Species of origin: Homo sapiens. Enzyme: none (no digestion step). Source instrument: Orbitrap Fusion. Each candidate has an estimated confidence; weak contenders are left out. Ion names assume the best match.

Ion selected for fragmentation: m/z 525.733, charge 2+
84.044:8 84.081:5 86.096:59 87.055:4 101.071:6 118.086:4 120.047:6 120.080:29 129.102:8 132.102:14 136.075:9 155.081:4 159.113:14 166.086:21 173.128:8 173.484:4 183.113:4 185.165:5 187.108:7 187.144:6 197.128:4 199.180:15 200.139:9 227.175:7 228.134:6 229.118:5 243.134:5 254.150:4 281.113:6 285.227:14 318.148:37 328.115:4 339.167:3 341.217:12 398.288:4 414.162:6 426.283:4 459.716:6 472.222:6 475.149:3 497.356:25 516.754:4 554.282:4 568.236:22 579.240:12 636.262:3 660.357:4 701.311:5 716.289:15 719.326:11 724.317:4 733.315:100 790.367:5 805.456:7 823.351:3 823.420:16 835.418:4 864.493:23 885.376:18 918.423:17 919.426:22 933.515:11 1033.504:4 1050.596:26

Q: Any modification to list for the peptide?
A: Yes, specifically oxidation on M3.

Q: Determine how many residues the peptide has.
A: Number of residues: 10.

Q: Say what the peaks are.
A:
immonium L/I 86.096
immonium N 87.055
immonium F 120.080
int PG 155.081
y1 166.086
b3-CH4SO 254.150
y2 281.113
b3 318.148
int PGPS 339.167
int PSND 414.162
b5 472.222
int PGPSND 568.236
y5 579.240
y6 636.262
y7-NH3 716.289
y7 733.315
b9 885.376

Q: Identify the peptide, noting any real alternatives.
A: GLM[Oxidation]PGPSNDF
Confidence: confident
Not ruled out: none close

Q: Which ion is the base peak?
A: m/z 733.315 is assigned as y7, that is, the last 7 residues (PGPSNDF), charge 1+.

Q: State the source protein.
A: Zinc finger and BTB domain-containing protein 10 (ZBTB10, Q96DT7), residues 662 to 671.